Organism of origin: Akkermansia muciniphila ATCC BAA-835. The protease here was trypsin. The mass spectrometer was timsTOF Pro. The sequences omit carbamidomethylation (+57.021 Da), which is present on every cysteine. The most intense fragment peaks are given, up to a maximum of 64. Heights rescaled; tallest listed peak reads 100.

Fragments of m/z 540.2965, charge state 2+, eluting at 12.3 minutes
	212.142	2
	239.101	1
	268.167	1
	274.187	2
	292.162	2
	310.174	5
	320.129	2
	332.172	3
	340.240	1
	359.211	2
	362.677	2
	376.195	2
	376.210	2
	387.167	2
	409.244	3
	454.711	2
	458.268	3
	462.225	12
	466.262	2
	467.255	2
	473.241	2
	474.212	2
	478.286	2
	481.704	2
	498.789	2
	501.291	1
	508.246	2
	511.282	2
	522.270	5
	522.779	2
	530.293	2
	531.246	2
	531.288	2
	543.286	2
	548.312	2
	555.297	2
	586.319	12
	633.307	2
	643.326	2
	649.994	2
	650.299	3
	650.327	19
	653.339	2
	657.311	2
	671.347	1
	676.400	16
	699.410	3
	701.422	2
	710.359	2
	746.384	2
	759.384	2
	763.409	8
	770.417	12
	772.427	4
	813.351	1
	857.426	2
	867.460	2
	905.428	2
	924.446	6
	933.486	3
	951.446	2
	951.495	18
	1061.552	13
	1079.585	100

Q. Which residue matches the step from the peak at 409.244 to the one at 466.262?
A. It works out to 57.018, which fits glycine (G) (residue mass 57.021).

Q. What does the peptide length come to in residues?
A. Length: 10 residues.

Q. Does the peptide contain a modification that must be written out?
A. Modifications to report: none.

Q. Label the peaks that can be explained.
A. y2 +YK 310.17, y3 +V 409.24, y4 +G 466.26, y6 +PL 676.40, y9 +SGM 951.50, b7 671.35, b8 +V 770.42, b9 +Y 933.49, b9^2 467.26, y2-H2O 292.16, b4-NH3 387.17, b7-H2O 653.34, precursor-H2O^2 531.29, precursor 1079.59, int(PLG) 268.17, int(PLGVY) 530.29

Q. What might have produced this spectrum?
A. KSGMPLGVYK, secure, 99%

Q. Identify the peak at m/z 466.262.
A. m/z 466.262, ion y4, the last 4 residues (GVYK), charge 1+.

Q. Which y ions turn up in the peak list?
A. y2, y3, y4, y6 and y9.

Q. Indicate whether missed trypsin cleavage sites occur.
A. The sequence shows 1: after K1.